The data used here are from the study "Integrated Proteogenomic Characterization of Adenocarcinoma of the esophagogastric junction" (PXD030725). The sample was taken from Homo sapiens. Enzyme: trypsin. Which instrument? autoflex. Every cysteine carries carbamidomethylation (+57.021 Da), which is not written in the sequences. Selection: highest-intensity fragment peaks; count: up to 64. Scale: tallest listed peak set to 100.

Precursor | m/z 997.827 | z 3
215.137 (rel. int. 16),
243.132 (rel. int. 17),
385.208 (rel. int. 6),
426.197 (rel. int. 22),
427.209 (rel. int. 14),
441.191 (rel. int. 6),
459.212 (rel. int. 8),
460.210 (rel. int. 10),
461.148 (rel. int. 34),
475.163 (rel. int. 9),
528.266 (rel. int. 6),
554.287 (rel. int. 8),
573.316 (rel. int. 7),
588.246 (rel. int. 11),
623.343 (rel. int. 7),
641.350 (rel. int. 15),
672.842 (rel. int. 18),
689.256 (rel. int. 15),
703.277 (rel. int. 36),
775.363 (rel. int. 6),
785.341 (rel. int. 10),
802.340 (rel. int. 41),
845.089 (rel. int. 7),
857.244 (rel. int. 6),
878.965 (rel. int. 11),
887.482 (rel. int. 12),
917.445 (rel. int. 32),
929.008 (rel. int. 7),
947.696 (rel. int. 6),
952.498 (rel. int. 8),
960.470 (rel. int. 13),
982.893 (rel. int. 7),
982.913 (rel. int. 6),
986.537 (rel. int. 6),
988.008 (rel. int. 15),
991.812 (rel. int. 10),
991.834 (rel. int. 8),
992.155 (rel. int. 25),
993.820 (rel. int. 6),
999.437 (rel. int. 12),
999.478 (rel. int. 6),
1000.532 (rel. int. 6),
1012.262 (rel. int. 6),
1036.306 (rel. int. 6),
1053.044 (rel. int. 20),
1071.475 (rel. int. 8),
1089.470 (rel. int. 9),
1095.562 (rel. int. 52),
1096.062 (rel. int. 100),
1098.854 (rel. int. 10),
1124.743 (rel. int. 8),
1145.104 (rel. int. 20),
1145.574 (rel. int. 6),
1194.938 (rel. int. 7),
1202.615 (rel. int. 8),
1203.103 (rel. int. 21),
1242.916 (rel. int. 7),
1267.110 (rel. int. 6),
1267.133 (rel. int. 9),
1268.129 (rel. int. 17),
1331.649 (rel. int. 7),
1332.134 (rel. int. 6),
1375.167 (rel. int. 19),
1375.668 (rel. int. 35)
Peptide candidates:
1. LESEEDVSQAFLEAVAEEKPHVKPYF (confidence 0.99)
Monoisotopic mass: 2990.4549 Da
Bonds covered: 13 of 25
Protein: Myosin light chain kinase, smooth muscle (MYLK, Q15746)
Precursor neutral mass: 2990.459 Da
Annotation: 215.137 a2, 243.132 b2, 426.197 y3, 441.191 b4-H2O, 459.212 b4, 461.148 SEED internal, 475.163 ESEE internal, 554.287 y4, 588.246 b5, 672.842 y11 2+, 703.277 b6, 802.340 b7, 878.965 y15 2+, 887.482 y7, 952.498 y16 2+, 988.008 y17 2+, 991.812 prec-H2O 3+, 992.155 prec-NH3 3+, 999.437 b9-H2O, 1095.562 y19 2+, 1096.062 y19 2+ isotope, 1145.104 y20 2+, 1202.615 y21 2+, 1267.133 y22 2+, 1331.649 y23 2+, 1375.167 y24 2+, 1375.668 y24 2+ isotope